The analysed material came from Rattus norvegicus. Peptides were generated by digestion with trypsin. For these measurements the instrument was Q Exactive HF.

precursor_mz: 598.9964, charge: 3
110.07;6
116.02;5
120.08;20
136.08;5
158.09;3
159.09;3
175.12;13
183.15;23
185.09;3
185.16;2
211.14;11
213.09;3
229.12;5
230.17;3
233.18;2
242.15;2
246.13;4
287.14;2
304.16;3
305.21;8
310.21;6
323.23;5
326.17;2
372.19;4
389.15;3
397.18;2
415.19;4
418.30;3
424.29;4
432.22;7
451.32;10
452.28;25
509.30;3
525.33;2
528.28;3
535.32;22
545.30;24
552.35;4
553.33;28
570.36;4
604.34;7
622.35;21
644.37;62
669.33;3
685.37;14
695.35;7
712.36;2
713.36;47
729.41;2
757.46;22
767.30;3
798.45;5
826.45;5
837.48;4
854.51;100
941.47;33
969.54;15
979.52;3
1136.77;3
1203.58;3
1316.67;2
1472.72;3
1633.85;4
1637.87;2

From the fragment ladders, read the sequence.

The precursor is at m/z 598.9964, its charge is 3+, and its neutral mass is 1793.967 Da.

y ions in order from the C-terminus, measured from water plus a proton (19.018):
y1 175.12: +156.10 = R
y2 304.16: +129.04 = E
y3 432.22: +128.06 = Q
y4 545.30: +113.08 = L/I
y5 644.37: +99.07 = V
y6 757.46: +113.09 = L/I
y7 854.51: +97.05 = P
y8 969.54: +115.03 = D
MH+ exceeds the last y ion by 825.43, corresponding to a gap, left open

The b-ion series, read from the N-terminus, with a start of 1.007 (one proton):
b1 452.28: +451.27 = F with the terminal +304.21
b2 553.33: +101.05 = T
b3 713.36: +160.03 = C(+57.02)
b4 826.45: +113.09 = L/I
b5 941.47: +115.02 = D

Peptide match [TMTpro]-FTC[Carbamidomethyl]IDPIVLQER; calc. mass 1793.967 Da. Note that the steps do not separate L from I.

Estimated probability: 99%
Fragment assignments: 175.12 (y1 +R), 304.16 (y2 +E), 432.22 (y3 +Q), 545.30 (y4 +L), 644.37 (y5 +V), 757.46 (y6 +I), 854.51 (y7 +P), 969.54 (y8 +D), 452.28 (b1 +[TMTpro]-F), 553.33 (b2 +T), 713.36 (b3 +C[Carbamidomethyl]), 826.45 (b4 +I), 941.47 (b5 +D), 158.09 (y1-NH3), 287.14 (y2-NH3), 415.19 (y3-NH3), 528.28 (y4-NH3), 837.48 (y7-NH3), 535.32 (b2-H2O), 695.35 (b3-H2O), 424.29 (a1), 525.33 (a2), 685.37 (a3), 798.45 (a4), 183.15 (int. PI-CO), 185.09 (int. DP-CO), 211.14 (int. PI), 213.09 (int. DP), 229.12 (int. ID), 242.15 (int. LQ), 310.21 (int. PIV), 326.17 (int. IDP), 389.15 (int. C[Carbamidomethyl]ID), 120.08 (Imm-F), 305.21 (tag ion)